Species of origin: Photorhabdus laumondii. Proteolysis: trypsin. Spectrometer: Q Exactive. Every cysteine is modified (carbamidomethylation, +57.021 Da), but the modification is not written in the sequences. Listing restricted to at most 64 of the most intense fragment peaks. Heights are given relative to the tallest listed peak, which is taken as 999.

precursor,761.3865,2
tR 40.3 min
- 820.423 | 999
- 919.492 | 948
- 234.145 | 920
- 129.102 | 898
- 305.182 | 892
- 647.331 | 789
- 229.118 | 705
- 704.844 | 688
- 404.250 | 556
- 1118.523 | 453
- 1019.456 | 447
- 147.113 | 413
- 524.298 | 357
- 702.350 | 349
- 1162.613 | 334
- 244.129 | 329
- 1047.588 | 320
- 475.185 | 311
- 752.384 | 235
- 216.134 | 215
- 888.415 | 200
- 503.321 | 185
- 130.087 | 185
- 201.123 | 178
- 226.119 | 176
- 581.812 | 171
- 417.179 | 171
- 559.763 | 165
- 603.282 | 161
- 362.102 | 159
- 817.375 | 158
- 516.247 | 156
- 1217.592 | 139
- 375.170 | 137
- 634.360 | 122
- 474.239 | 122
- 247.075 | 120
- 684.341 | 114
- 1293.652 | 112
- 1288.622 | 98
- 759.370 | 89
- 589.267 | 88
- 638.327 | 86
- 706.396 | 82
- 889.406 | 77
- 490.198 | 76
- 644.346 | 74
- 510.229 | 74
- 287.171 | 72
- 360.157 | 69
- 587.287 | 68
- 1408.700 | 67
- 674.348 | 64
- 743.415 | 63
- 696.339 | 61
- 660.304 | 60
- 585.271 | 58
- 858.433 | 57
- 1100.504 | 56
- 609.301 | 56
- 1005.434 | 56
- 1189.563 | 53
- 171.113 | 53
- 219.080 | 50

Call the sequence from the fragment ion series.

In neutral form, the 2+ precursor at m/z 761.3865 has a mass of 1520.758 Da.

y ions read from the C-terminal end; the starting point is water plus a proton (19.018):
y1 147.113: +128.095 = K
y2 234.145: +87.032 = S
y3 305.182: +71.037 = A
y4 404.250: +99.068 = V
y5 503.321: +99.071 = V
y6 634.360: +131.039 = M
y? 820.423: +186.063 = a gap (could be W, or A + D, or E + G, in either order)
y? 919.492: +99.069 = V
y? 1047.588: +128.096 = K
y? 1162.613: +115.025 = D
y? 1293.652: +131.039 = M
Interval from the last y ion to the full peptide (MH+): 228.11 = a gap (could be D + L/I, or E + V, in either order)

b ladder (N-terminus first), start = proton (1.007):
b2 229.118: +228.111 = a gap (could be D + L/I, or E + V, or M + P, in either order)
b3 360.157: +131.039 = M
b4 475.185: +115.028 = D
b5 603.282: +128.097 = K
b6 702.350: +99.068 = V
b7 817.375: +115.025 = D
b8 888.415: +71.040 = A
b9 1019.456: +131.041 = M
b10 1118.523: +99.067 = V
b11 1217.592: +99.069 = V
b12 1288.622: +71.030 = A
From the final b ion to the full peptide (MH+, water subtracted): 215.13 = a gap (could be K + S, in either order)

Partial sequence: (228.111 Da)MDKVDAMVVASK.

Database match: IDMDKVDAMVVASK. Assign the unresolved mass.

- ID: calculated 228.111, observed 228.111
Whole peptide: calculated 1520.758 Da, measured 1520.758.

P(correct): 0.99
Identified fragments:
y1-H2O 129.10
y1-NH3 130.09
y1 147.11
int VA 171.11
a2 201.12
y2-H2O 216.13
int DM-CO 219.08
b2 229.12
y2 234.15
int DK 244.13
int DM 247.08
y3-H2O 287.17
y3 305.18
b3 360.16
int DMD 362.10
int MDK 375.17
y4 404.25
int VDAM 417.18
int MDKV 474.24
b4 475.19
int DMDK 490.20
y5 503.32
b9(2+) 510.23
y10(2+) 524.30
b10(2+) 559.76
y11(2+) 581.81
b5-H2O 585.27
b5 603.28
b11(2+) 609.30
y6 634.36
y12-H2O(2+) 638.33
y12(2+) 647.33
a6 674.35
b6-H2O 684.34
b6 702.35
y13(2+) 704.84
prec-H2O(2+) 752.38
b7 817.38
y8 820.42
b8 888.42
b8+i 889.41
y9 919.49
b9 1019.46
y10 1047.59
b10-H2O 1100.50
b10 1118.52
y11 1162.61
b11 1217.59
b12 1288.62
y12 1293.65